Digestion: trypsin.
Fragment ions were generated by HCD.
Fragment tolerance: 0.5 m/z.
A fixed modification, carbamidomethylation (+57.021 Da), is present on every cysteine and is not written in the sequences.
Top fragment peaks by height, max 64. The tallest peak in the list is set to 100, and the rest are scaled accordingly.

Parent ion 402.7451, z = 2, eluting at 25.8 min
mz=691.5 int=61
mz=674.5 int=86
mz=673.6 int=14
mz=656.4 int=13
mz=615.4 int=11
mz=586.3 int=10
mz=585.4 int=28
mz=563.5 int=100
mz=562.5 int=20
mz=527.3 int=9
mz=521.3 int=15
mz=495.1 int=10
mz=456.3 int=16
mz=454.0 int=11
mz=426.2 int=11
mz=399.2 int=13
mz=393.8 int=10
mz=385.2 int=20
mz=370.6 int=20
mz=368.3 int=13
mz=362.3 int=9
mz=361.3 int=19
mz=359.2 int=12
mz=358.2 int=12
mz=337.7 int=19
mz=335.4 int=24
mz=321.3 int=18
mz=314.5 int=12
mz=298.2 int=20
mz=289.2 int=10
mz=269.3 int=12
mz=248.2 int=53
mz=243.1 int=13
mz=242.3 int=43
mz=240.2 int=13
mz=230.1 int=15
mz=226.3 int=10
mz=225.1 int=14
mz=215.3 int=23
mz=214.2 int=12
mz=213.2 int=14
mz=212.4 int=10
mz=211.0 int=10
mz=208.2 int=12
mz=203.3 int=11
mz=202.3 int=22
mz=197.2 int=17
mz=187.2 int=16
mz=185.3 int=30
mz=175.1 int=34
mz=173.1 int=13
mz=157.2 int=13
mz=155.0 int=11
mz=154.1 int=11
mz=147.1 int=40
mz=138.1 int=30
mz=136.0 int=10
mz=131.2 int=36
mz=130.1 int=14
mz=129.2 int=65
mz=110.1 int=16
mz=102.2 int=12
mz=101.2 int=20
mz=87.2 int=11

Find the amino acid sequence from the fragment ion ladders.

At charge 2+, a precursor m/z of 402.7451 gives a neutral mass of 803.476 Da.

y series from the C-terminal end, starting value H2O + H+ (19.018):
y1 147.1: +128.1 = K/Q
y2 248.2: +101.1 = T
y3 361.3: +113.1 = L/I
y5 563.5: +202.2 = a gap that could be A + M, or D + S, or T + T
y6 691.5: +128.0 = K/Q
From the last y ion to the intact peptide (MH+): 113.0 = L/I

That gives L(K/Q){202.2}LT(K/Q); these steps do not settle the rest. L = Leu or Ile.

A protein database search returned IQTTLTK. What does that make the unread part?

- TT: calculated 202.095, observed 202.2
Total: 803.475 Da calculated, 803.476 Da from the precursor.

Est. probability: 0.99
Peak identities:
147.1  y1
248.2  y2
361.3  y3
563.5  y5
691.5  y6
242.3  b2
129.2  y1-H2O
225.1  b2-NH3
426.2  b4-H2O
393.8  parent-H2O²⁺